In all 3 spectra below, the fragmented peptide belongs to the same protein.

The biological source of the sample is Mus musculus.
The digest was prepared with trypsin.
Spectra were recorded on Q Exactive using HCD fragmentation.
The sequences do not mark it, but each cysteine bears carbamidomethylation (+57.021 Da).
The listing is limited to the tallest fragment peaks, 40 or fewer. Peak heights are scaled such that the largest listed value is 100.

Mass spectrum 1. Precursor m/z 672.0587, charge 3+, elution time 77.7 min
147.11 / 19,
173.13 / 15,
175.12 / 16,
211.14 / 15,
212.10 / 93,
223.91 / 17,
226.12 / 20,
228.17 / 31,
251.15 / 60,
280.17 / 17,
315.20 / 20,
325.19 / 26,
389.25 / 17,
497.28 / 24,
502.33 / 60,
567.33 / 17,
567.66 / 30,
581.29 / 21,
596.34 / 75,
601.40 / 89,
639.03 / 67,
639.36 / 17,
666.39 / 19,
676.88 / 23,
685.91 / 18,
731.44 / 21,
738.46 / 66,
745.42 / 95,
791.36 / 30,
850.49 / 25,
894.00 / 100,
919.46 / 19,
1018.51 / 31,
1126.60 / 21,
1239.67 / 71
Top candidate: VKSPLHLLDCIHVLLTR 0.99
Ion assignments: {"y1": 175.12, "y3": 389.25, "y4": 502.33, "y5": 601.40, "y6": 738.46, "y9": 1126.60, "y10": 1239.67, "y11++": 676.88, "y12++": 745.42, "y14++": 850.49, "y14+++": 567.33, "y15++": 894.00, "y15+++": 596.34, "y16+++": 639.03, "b2": 228.17, "b3": 315.20, "y8-H2O++": 497.28, "b2-NH3": 211.14, "precursor-NH3+++": 666.39, "int. LH": 251.15, "y14+++ isotope": 567.66}

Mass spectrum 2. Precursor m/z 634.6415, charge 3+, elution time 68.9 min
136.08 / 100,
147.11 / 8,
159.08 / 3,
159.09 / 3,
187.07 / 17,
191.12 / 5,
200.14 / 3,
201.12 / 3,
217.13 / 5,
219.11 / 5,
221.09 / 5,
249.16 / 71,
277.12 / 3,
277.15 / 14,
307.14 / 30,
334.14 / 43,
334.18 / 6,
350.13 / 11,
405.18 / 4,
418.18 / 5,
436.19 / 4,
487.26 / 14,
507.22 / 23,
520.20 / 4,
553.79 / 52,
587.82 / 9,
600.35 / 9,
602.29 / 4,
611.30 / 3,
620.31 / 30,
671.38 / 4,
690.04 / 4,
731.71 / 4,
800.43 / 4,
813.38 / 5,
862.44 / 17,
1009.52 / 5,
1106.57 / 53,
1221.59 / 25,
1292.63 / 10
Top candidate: LYGEFADPFK[GG]LAECK 0.99
Ion assignments: {"y1": 147.11, "y2": 307.14, "y3": 436.19, "y4": 507.22, "y5": 620.31, "y6": 862.44, "y8": 1106.57, "y8++": 553.79, "y9": 1221.59, "y9++": 611.30, "y10": 1292.63, "y13++": 813.38, "b2": 277.15, "b3": 334.18, "y3-H2O": 418.18, "y5-H2O": 602.29, "a2": 249.16, "int. GE-CO": 159.08, "int. GE": 187.07, "int. FA-CO": 191.12, "int. FA": 219.11, "int. YG": 221.09, "int. GEF": 334.14, "int. YGE": 350.13, "int. GEFA": 405.18, "int. PFK[GG]": 487.26, "int. PFK[GG]L": 600.35, "int. PFK[GG]LA": 671.38, "int. PFK[GG]LAE": 800.43, "Y immonium": 136.08}

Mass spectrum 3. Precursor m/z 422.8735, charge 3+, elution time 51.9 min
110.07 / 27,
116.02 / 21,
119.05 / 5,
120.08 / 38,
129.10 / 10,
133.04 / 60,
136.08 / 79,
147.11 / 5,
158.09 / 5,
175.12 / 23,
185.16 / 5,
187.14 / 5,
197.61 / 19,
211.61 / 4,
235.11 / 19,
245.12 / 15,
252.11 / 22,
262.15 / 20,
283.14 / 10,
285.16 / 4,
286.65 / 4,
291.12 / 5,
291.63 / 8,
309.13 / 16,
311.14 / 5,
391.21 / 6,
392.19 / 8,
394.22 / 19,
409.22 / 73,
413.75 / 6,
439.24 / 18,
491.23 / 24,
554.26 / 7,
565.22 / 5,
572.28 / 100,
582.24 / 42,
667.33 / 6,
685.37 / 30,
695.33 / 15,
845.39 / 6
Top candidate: HNGICIYFSR 0.99
Ion assignments: {"y1": 175.12, "y2": 262.15, "y3": 409.22, "y4": 572.28, "y4++": 286.65, "y5": 685.37, "y6": 845.39, "b2": 252.11, "b3": 309.13, "b4++": 211.61, "b5": 582.24, "b5++": 291.63, "b6": 695.33, "y1-NH3": 158.09, "y2-NH3": 245.12, "y3-H2O": 391.21, "y3-NH3": 392.19, "b3-H2O": 291.12, "b5-NH3": 565.22, "a6": 667.33, "int. FS": 235.11, "int. YF-CO": 283.14, "int. NGI": 285.16, "int. YF": 311.14, "H immonium": 110.07, "F immonium": 120.08, "C(cam) immonium": 133.04, "Y immonium": 136.08}

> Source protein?
Nuclear pore complex protein Nup155 (Nup155, Q99P88).

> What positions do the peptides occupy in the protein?
HNGICIYFSR (663-672), LYGEFADPFKLAECK (1188-1202), VKSPLHLLDCIHVLLTR (1317-1333).

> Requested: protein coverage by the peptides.
42 of 1391 residues covered (3%).